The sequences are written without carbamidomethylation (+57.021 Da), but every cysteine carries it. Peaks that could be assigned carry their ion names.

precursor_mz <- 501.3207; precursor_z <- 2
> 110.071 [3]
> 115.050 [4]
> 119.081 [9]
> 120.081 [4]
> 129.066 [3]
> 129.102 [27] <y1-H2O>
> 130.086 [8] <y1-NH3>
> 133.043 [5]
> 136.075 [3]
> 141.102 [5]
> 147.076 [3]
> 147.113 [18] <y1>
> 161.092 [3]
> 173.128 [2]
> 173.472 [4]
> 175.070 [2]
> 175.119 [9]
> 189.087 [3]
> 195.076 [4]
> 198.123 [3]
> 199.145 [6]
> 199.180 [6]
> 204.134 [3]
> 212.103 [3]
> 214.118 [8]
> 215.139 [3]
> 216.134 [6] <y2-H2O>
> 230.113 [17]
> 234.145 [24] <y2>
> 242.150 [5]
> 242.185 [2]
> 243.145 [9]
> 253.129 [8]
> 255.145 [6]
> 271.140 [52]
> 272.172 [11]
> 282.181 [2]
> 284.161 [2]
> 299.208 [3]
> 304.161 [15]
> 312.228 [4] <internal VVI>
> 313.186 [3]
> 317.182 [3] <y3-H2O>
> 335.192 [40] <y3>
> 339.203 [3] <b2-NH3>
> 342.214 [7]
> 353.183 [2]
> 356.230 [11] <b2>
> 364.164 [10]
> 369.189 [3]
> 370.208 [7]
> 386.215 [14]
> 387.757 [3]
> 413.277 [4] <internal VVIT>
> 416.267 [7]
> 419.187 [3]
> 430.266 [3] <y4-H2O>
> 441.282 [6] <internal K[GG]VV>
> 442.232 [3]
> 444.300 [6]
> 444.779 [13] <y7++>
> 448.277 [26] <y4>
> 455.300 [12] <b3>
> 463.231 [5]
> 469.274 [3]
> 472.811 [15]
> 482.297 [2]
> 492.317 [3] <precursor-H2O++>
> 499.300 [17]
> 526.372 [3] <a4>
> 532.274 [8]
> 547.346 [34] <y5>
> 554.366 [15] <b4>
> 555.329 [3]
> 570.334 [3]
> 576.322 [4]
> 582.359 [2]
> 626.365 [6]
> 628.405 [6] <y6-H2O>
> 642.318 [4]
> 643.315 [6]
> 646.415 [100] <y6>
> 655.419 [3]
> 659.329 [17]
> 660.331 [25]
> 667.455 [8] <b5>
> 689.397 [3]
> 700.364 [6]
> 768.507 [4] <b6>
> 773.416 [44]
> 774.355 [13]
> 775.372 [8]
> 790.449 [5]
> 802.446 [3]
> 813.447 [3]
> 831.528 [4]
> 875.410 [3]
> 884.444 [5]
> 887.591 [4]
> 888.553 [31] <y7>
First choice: LK[GG]VVITSK (confidence 99%)
Molecular formula: C45H84N12O13
Calculated mass: 1000.6281 Da
Mass error: -1.2 ppm
Measured neutral mass: 1000.627 Da

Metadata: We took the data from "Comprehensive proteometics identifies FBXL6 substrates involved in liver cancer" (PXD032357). The sample under study is from Mus musculus. Experimental condition: material: liver tissue; health: tumour-adjacent tissue. The peptides come from proteins digested with trypsin. Which instrument and fragmentation? Orbitrap Fusion and HCD.